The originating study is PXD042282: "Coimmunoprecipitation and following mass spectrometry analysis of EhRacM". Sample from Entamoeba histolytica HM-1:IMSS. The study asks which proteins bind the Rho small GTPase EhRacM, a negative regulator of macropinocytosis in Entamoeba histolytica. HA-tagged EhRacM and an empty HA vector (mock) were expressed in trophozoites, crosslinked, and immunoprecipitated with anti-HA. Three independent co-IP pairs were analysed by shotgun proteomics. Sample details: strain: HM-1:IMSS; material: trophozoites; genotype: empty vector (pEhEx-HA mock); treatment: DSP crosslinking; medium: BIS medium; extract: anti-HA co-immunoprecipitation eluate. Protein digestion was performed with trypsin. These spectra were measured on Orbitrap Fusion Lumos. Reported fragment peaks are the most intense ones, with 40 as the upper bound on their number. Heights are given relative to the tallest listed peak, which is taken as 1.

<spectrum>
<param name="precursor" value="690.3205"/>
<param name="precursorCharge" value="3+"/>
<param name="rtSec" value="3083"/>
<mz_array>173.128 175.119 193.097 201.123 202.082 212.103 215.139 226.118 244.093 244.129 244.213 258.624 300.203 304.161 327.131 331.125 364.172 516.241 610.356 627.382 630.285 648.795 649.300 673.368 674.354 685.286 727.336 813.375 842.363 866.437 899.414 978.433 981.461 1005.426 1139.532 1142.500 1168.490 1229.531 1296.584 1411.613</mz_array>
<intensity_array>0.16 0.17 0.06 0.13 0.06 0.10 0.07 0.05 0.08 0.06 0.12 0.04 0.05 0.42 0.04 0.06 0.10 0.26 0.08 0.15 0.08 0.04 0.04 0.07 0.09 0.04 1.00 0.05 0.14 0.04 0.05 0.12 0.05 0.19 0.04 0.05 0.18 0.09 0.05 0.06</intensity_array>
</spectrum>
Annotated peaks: y1 175.119, y2 304.161, y4 516.241, y4(2+) 258.624, y5 630.285, y6 727.336, y6(2+) 364.172, y7 842.363, y8 1005.426, y9 1168.490, y10 1296.584, y10(2+) 648.795, y11 1411.613, y13(2+) 813.375, y16(2+) 978.433, b2 201.123, a2 173.128, internal SN 202.082, internal PN 212.103, internal TL 215.139, internal NE 244.093, internal DK 244.129, internal YY 327.131, internal SNE 331.125, y10(2+) isotope 649.300
Peptide: ISNETLDKYYDPNPDER (almost certain)
Chemical formula: C89H133N23O34 | Precursor mass error: +0.6 ppm | Backbone bonds with an ion: 13 of 16 | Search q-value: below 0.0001 | Protein's organism: Entamoeba histolytica